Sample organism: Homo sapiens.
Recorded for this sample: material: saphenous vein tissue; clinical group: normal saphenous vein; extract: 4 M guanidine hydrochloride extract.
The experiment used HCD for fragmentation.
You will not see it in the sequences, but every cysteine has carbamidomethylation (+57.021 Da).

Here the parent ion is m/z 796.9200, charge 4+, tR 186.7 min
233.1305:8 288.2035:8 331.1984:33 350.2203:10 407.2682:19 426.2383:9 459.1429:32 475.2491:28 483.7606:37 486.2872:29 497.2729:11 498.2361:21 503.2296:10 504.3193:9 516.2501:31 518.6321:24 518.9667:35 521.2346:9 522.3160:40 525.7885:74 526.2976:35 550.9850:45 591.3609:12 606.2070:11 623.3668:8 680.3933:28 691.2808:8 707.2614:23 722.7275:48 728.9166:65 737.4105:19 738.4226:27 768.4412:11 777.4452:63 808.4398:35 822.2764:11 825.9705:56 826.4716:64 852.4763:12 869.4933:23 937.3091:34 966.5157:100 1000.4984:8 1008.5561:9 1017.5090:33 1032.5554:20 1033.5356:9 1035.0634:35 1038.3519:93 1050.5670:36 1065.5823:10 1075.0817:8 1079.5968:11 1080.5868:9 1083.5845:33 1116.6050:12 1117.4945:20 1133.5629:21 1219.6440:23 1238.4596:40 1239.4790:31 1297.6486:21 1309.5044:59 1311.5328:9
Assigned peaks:
407.2682  internal PPLV
426.2383  internal PISQ
486.2872  y13+++
504.3193  internal PPPLV
518.6321  y14+++
518.9667  y14+++ iso1
525.7885  y9++
550.9850  y15+++
680.3933  y12++
722.7275  y20+++
728.9166  y13++
768.4412  y14-H2O++
777.4452  y14++
825.9705  y15++
826.4716  y15++ iso1
869.4933  y16++
1032.5554  y9-H2O
1033.5356  y9-NH3
1035.0634  y19++
1050.5670  y9
1075.0817  y20-NH3++
1083.5845  y20++
Top hit: [Carbamyl]-SGSFAPISQTPPSFSPPPPLVPPAPEDLRR (prob. 90%)
Chemical formula: C145H222N38O43
Cleavages seen: 8 of 29
Protein: Sorbin and SH3 domain-containing protein 1 (SORBS1, Q9BX66)
Protein positions: 228-257
Protein's organism: Homo sapiens
Precursor neutral mass: 3183.651 Da
Residues whose order the peaks leave open: S1-T10, P12-F14, P19-V21, P22-R30